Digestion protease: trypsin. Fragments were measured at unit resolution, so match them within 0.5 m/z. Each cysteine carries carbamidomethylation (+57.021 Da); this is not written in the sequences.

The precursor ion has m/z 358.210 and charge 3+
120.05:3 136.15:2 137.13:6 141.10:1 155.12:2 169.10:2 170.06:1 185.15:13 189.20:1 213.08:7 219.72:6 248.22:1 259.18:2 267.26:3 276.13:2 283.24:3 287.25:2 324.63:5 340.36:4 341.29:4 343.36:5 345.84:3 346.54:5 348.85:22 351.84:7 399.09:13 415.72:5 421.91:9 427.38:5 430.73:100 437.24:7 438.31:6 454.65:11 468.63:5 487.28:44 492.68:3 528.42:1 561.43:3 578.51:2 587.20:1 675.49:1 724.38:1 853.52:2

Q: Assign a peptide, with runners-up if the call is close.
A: VLNAFHHVK(+8.01) (99%)

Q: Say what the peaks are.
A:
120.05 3 immonium F
136.15 2 none
137.13 6 y1-18
141.10 1 none
155.12 2 none
169.10 2 none
170.06 1 none
185.15 13 a2
189.20 1 none
213.08 7 b2
219.72 6 none
248.22 1 none
259.18 2 none
267.26 3 none
276.13 2 none
283.24 3 none
287.25 2 none
324.63 5 none
340.36 4 none
341.29 4 none
343.36 5 none
345.84 3 none
346.54 5 none
348.85 22 none
351.84 7 none
399.09 13 none
415.72 5 none
421.91 9 y7-18^2
427.38 5 none
430.73 100 y7^2
437.24 7 none
438.31 6 none
454.65 11 none
468.63 5 none
487.28 44 y8^2
492.68 3 none
528.42 1 none
561.43 3 none
578.51 2 none
587.20 1 none
675.49 1 none
724.38 1 none
853.52 2 none

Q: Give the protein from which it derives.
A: Uncharacterized protein (NWMN_1215, A0A0H3K8C2), residues 33 to 41.

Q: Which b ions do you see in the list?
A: b2.

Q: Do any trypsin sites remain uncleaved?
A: None were missed.

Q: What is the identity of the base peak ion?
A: The signal at m/z 430.73 corresponds to y7^2, namely the last 7 residues (NAFHHVK), charge 2+.